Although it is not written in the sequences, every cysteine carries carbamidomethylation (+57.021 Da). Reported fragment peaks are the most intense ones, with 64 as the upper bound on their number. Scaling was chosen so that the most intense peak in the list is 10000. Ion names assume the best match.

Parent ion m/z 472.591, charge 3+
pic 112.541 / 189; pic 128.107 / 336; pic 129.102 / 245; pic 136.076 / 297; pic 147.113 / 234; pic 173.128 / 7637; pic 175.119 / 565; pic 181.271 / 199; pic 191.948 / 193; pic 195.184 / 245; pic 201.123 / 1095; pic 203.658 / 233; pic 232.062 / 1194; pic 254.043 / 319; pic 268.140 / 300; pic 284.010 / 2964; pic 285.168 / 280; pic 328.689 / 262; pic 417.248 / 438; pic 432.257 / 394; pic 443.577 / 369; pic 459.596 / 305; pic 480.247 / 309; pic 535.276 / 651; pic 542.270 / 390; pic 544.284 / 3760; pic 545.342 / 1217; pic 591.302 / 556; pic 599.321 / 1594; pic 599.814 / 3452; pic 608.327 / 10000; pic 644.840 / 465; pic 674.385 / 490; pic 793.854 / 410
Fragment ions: {"147.113": "y1+ +K", "432.257": "y3+ +ER", "545.342": "y4+ +L", "674.385": "y5+ +E", "608.327": "y9++", "201.123": "b2+ +SI", "129.102": "y1-H2O+", "328.689": "y5-H2O++", "599.321": "y9-H2O++", "599.814": "y9-NH3++", "173.128": "a2+", "285.168": "int QR", "542.270": "int QRQE"}
Proposed peptide: SIQRQEELERK 0.99
Mods: none | Chemical formula: C58H102N20O21 | Monoisotopic mass: 1414.7528 Da | Bond coverage: 5 of 10 | Protein match: Cilia- and flagella-associated protein 45 (CFAP45, Q9UL16) | Location: 239-249 | Species: Homo sapiens | Residues whose order the peaks leave open: S1-I2, Q3-E6, E9-R10

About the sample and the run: This one is from Homo sapiens. Protease used: trypsin. Fragmented using HCD.